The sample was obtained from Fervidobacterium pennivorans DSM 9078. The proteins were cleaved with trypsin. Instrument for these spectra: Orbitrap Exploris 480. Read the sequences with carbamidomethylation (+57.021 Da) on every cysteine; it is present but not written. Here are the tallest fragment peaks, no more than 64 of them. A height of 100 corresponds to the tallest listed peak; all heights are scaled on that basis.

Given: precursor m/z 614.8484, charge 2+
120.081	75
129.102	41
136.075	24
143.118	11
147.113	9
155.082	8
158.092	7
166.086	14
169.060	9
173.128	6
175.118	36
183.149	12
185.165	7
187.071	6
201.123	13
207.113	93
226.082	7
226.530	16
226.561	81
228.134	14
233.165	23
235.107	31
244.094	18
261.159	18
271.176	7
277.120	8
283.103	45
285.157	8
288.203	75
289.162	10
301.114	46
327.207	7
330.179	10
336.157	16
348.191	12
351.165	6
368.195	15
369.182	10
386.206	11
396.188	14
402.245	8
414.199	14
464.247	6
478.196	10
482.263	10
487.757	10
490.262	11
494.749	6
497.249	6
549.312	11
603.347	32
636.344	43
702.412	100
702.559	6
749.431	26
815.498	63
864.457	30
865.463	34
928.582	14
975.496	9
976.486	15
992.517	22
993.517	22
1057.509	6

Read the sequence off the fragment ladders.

Precursor m/z 614.8484, charge 2+, neutral mass 1227.682 Da.

With water plus a proton (19.018) as the starting point, the y ladder from the C-terminus reads:
y1 175.118: +156.100 = R
y2 288.203: +113.085 = L/I
y4 490.262: +202.059 = a gap consistent with A + M, or D + S
y5 603.347: +113.085 = L/I
y6 702.412: +99.065 = V
y7 815.498: +113.086 = L/I
y8 928.582: +113.084 = L/I
Going from the last y ion to the whole peptide (MH+): 300.11 = a gap consistent with H + Y, or N + W

Reading the b ions from the N-terminus, with a proton (1.007) as the start:
b 187.071: +186.064 = a gap consistent with W, or A + D, or E + G
b 301.114: +114.043 = N
b 414.199: +113.085 = L/I

So far the sequence reads {186.064}NLLVL{202.059}LR, with masses in place of the unread parts. L is written for L/I.

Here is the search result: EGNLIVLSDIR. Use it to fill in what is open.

186.064 = EG (calculated 186.064)
202.059 = SD (calculated 202.059)
The whole peptide comes to 1227.682 Da, against 1227.682 measured.

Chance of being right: 0.99
What each peak is: 158.092 y1-NH3, 169.060 b2-H2O, 175.118 y1, 187.071 b2, 271.176 y2-NH3, 283.103 b3-H2O, 285.157 int GNL, 288.203 y2, 301.114 b3, 386.206 y3-NH3, 396.188 b4-H2O, 414.199 b4, 490.262 y4, 603.347 y5, 702.412 y6, 815.498 y7, 928.582 y8